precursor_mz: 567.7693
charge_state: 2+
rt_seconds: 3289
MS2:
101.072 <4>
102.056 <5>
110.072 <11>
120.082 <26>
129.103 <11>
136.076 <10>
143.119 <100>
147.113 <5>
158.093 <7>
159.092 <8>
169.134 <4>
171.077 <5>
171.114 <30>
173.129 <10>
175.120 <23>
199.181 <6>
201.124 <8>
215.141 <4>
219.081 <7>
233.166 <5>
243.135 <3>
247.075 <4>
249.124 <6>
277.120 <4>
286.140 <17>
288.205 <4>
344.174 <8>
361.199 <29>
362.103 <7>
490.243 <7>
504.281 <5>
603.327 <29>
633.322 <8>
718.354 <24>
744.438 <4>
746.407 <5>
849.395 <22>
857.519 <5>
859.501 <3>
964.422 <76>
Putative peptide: AVDMDLEWR (0.99)
Formula: C49H75N13O16S
Precursor mass error: +5.7 ppm
Matched intensity: 74%
Precursor neutral mass: 1133.524 Da
Matched peaks: E immonium at 102.056, a2 at 143.119, y1-NH3 at 158.093, W immonium at 159.092, b2 at 171.114, y1 at 175.120, int(LE-CO) at 215.141, int(DM-CO) at 219.081, int(LE) at 243.135, int(DM) at 247.075, b3 at 286.140, y2-NH3 at 344.174, y2 at 361.199, int(DMD) at 362.103, y3 at 490.243, y4 at 603.327, y5 at 718.354, y6 at 849.395, y7 at 964.422

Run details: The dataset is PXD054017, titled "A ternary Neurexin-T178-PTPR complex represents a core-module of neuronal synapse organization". The study's record names Mus musculus and Rattus norvegicus. Proteolysis was carried out with trypsin. The fragmentation method was HCD.